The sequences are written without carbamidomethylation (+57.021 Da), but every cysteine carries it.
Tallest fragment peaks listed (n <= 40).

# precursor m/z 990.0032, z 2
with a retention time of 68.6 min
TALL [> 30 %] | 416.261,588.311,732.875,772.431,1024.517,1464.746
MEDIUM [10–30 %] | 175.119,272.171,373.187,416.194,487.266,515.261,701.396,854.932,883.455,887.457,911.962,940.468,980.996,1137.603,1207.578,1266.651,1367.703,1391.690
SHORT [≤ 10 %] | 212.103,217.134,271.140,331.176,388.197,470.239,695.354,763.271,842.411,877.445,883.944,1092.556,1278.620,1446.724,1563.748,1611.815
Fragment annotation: 175.12 -> y1, 416.26 -> y3, 588.31 -> y5, 701.40 -> y6, 772.43 -> y7, 887.46 -> y8, 1024.52 -> y9, 1137.60 -> y10, 1266.65 -> y11, 1367.70 -> y12, 1464.75 -> y13, 732.88 -> y13++, 1611.82 -> y14, 854.93 -> y15++, 883.46 -> y16++, 911.96 -> y17++, 940.47 -> y18++, 271.14 -> b4, 515.26 -> b6, 842.41 -> b9, 1092.56 -> b11, 1207.58 -> b12, 1278.62 -> b13, 1391.69 -> b14, 1563.75 -> b16, 1446.72 -> y13-H2O, 695.35 -> b8-H2O, 487.27 -> a6, 981.00 -> prec-H2O++, 212.10 -> internal GGP
Best match: VGGGPFPTELHDAIGDQLR (99%)
Elemental formula: C87H135N25O28
Monoisotopic mass: 1977.9908 Da
Backbone bonds with an ion: 16 of 18
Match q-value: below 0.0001
Source protein: Adenylosuccinate synthetase (purA, Q1D936)
Residues: 279-297
Protein's organism: Myxococcus xanthus
Order not fixed by the main ion series: G15-D16, Q17-L18

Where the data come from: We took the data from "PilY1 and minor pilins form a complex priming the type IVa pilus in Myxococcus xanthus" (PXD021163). Species sampled: Myxococcus xanthus DK 1622. Protein digestion was performed with trypsin. The data come from Q Exactive.